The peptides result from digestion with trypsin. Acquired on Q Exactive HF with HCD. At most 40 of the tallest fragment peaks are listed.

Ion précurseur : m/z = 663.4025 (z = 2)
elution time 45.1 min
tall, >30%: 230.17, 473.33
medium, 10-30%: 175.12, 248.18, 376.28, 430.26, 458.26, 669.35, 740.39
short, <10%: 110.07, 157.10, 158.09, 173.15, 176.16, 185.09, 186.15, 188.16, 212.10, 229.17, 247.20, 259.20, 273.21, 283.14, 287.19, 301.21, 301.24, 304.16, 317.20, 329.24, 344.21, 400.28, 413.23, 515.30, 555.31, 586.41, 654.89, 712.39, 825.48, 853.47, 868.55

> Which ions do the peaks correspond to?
{"212.10": "internal NP", "230.17": "cleaved tag", "259.20": "a1+", "283.14": "internal PNA", "287.19": "b1+", "344.21": "b2+", "376.28": "y1+", "430.26": "a3+", "458.26": "b3+", "473.33": "y2+", "555.31": "b4+", "586.41": "y3+", "654.89": "p-NH3++", "669.35": "b5+", "712.39": "a6+", "740.39": "b6+", "825.48": "a7+", "853.47": "b7+", "868.55": "y6+"}

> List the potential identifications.
(+229.16)-GGNPNALPK(+229.16) (0.99)

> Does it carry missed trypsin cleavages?
The peptide contains none.

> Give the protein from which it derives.
Leucine-rich repeat-containing N-terminal plant-type domain-containing protein (EMIHUDRAFT_465079, R1DA53), residues 251 to 259.